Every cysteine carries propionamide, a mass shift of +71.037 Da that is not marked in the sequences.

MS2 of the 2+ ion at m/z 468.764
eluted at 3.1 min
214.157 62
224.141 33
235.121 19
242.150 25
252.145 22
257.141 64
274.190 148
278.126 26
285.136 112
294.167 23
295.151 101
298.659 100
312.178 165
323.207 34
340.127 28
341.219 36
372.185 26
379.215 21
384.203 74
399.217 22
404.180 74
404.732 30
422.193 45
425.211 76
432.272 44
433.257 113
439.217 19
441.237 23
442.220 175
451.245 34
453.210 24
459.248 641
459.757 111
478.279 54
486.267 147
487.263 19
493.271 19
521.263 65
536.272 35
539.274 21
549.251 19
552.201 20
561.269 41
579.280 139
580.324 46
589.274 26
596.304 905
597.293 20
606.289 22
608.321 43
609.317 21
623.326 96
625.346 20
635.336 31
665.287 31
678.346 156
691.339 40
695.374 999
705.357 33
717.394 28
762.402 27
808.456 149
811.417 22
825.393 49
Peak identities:
* 312.18 = y2+ +HR
* 459.25 = y3+ +F
* 596.30 = y4+ +H
* 298.66 = y4++
* 695.37 = y5+ +V
* 808.46 = y6+ +I
* 404.73 = y6++
* 242.15 = b2+ +QI
* 341.22 = b3+ +V
* 478.28 = b4+ +H
* 625.35 = b5+ +F
* 762.40 = b6+ +H
* 294.17 = y2-H2O+
* 295.15 = y2-NH3+
* 441.24 = y3-H2O+
* 442.22 = y3-NH3+
* 579.28 = y4-NH3+
* 678.35 = y5-NH3+
* 224.14 = b2-H2O+
* 323.21 = b3-H2O+
* 608.32 = b5-NH3+
* 214.16 = a2+
* 459.76 = precursor-H2O++
* 257.14 = int HF-CO
* 285.14 = int HF
* 384.20 = int VHF
* 422.19 = int HFH
* 521.26 = int VHFH
Possible sequences: {"QIVHFHR": "very high, 99%"}
Mods: none
Molecular formula: C43H65N15O9
Monoisotopic mass: 935.5090 Da
Share of listed intensity explained: 75%
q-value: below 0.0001
Protein: Calcium/calmodulin-dependent protein kinase type II subunit alpha (CAMK2A, Q9UQM7)
Location: 463-469
Species: Homo sapiens
Precursor neutral mass: 935.513 Da

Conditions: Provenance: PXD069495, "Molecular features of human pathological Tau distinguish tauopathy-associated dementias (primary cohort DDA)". Sample source (organism): Homo sapiens. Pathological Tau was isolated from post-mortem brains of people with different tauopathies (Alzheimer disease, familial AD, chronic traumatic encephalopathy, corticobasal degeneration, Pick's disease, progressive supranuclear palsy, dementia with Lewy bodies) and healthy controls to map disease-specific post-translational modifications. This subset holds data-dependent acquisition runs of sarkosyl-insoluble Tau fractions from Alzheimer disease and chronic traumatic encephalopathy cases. Recorded for this sample: material: cerebral cortex; clinical group: chronic traumatic encephalopathy; extract: sarkosyl-insoluble fraction. For digestion, trypsin was used. These spectra were measured on timsTOF Pro.